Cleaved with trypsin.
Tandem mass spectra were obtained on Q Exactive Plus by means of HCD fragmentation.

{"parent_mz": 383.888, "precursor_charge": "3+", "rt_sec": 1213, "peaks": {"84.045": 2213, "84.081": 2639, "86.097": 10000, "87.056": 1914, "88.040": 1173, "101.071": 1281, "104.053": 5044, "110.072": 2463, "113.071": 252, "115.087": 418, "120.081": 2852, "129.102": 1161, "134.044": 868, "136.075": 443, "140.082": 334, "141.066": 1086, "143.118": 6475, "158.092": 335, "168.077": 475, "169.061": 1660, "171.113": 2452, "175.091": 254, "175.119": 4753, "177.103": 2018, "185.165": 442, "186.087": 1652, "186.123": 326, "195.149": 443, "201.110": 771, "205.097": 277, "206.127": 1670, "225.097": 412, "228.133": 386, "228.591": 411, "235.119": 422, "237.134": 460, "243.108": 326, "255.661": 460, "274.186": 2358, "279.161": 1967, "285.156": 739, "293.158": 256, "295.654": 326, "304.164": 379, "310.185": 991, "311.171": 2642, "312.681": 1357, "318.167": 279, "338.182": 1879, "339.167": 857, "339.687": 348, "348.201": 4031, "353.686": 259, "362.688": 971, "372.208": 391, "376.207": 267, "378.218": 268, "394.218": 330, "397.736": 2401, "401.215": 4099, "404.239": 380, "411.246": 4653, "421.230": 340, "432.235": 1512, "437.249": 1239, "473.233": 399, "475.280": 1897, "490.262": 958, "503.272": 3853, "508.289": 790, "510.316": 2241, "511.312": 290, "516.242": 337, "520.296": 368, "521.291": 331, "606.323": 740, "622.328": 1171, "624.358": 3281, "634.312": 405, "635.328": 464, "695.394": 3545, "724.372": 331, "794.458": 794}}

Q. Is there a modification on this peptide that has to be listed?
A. No, nothing to report.

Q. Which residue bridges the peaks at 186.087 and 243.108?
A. They sit 57.021 apart, and that matches glycine (G) (residue mass 57.021).

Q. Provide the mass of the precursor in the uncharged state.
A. 1148.642 Da, found by subtracting 1.00728 from the m/z and multiplying the difference by 3.

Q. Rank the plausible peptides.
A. QGGIVANVHVR (99%)

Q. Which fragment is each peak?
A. Imm-Q-NH3 = 84.045, Imm-L/I = 86.097, Imm-N = 87.056, a1+ = 101.071, Imm-H = 110.072, int. GI-CO = 143.118, a2+ = 158.092, b2-H2O+ = 168.077, b2-NH3+ = 169.061, int. GI = 171.113, y1+ = 175.119, b2+ = 186.087, y3++ = 206.127, b3-H2O+ = 225.097, int. GGI = 228.133, int. VH = 237.134, b3+ = 243.108, y4++ = 255.661, y2+ = 274.186, int. VAN = 285.156, y5++ = 312.681, b4-H2O+ = 338.182, b4-NH3+ = 339.167, y6-NH3++ = 339.687, y6++ = 348.201, y3-NH3+ = 394.218, y7++ = 397.736, y3+ = 411.246, b5-H2O+ = 437.249, b6-H2O+ = 508.289, y4+ = 510.316, b7-H2O+ = 622.328, y5+ = 624.358, y6+ = 695.394, y7+ = 794.458
Another precursor seems to contribute: RGFAAMDPER [z=3] - y2+ = 304.164, y3+ = 401.215, b4+ = 432.235, b5+ = 503.272, y4+ = 516.242, b6+ = 634.312